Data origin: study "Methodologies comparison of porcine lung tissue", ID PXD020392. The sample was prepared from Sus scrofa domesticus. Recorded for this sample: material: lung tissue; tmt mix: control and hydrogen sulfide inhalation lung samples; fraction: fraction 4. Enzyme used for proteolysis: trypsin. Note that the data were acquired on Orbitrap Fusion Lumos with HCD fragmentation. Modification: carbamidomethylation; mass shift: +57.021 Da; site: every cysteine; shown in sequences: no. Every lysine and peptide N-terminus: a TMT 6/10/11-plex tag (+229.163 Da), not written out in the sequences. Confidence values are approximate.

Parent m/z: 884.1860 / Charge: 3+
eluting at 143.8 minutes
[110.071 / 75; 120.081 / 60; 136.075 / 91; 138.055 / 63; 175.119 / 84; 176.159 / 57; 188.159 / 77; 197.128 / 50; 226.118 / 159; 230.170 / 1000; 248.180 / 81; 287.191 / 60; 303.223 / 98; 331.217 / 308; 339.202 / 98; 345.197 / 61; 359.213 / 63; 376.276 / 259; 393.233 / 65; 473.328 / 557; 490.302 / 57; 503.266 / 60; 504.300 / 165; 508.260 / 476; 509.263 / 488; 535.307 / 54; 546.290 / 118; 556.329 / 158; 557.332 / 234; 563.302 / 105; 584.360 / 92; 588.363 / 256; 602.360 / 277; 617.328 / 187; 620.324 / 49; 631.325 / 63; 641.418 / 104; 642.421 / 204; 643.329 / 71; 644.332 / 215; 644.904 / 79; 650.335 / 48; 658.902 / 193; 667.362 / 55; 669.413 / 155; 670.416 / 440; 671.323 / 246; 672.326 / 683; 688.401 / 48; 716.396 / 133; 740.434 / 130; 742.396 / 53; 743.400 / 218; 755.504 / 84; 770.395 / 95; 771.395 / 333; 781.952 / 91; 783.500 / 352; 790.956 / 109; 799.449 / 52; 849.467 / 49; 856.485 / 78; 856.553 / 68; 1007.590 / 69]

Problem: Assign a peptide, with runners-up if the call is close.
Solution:
  EGFSKPVIYTLENIQPK 0.99

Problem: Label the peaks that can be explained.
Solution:
376.276: y(1) +K
473.328: y(2) +P
359.213: b(1) +E
563.302: b(3) +GF
650.335: b(4) +S
1007.590: b(5) +K
504.300: b(5)^2+
602.360: b(7)^2+ +PV
658.902: b(8)^2+ +I
740.434: b(9)^2+ +Y
790.956: b(10)^2+ +T
584.360: y(3)-NH3
781.952: b(10)-H2O^2+
331.217: a(1)
535.307: a(3)
339.202: internal IQP
641.418: internal SKPV
120.081: F immonium
136.075: Y immonium
230.170: whole tag

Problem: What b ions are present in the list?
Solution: b1, b3, b4, b5, b7, b8, b9 and b10.